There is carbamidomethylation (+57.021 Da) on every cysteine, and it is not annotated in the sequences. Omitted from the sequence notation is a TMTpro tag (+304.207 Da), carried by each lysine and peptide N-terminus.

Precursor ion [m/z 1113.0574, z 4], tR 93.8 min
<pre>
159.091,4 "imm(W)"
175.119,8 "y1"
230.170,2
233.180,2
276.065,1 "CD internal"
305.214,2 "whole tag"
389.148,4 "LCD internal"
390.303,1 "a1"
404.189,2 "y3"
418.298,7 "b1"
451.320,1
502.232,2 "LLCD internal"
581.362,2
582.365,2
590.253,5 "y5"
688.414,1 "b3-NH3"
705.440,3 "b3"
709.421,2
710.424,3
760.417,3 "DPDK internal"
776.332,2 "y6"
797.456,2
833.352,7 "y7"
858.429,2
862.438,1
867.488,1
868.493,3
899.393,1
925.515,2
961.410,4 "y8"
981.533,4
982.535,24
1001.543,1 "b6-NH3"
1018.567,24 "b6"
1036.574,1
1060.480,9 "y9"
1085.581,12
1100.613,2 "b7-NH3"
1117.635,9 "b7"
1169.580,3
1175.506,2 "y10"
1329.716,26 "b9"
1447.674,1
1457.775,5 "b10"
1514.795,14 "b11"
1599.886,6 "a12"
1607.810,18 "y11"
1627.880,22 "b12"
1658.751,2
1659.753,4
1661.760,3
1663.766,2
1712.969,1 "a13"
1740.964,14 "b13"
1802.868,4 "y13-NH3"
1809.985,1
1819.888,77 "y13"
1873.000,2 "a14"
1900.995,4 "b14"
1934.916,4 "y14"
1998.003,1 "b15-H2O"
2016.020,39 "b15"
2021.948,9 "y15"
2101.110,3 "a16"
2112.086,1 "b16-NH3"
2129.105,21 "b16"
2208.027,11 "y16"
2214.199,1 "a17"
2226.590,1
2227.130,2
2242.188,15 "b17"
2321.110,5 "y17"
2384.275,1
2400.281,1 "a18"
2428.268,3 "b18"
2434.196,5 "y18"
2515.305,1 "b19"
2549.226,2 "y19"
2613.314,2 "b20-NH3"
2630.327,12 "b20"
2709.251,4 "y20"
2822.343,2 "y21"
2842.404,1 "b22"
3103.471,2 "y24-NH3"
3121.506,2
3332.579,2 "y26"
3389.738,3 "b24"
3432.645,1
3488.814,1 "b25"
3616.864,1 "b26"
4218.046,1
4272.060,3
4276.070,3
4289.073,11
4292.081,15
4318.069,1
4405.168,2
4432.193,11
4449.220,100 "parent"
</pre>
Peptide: IMRPTDVPDQGLLCDLLWSDPDKDVQGWGENDR
How sure: almost certain
PTMs: only the fixed ones; Elemental formula: C181[13C]14H304N48[15N]4O62S2; Mass error: -0.5 ppm; Matched intensity: 80%; Cleavages seen: 25 of 32; Protein: Serine/threonine-protein phosphatase PP1-alpha catalytic subunit (Ppp1ca, P62138); Location: 189-221; Organism: Rattus norvegicus; Precursor neutral mass: 4448.200 Da; Residues the ladder does not order: M2-R3, P4-D6, P8-D9, P21-D22, G29-E30, N31-D32

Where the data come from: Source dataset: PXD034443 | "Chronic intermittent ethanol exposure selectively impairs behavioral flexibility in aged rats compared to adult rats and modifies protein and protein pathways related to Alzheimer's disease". Organism of origin: Rattus norvegicus. Sample conditions: material: hippocampus; time: aged (70 weeks old at start); tmt mix: ethanol gavage and water gavage rats; fraction: 1. Protein digestion was performed with trypsin. Note that the instrument was Q Exactive HF.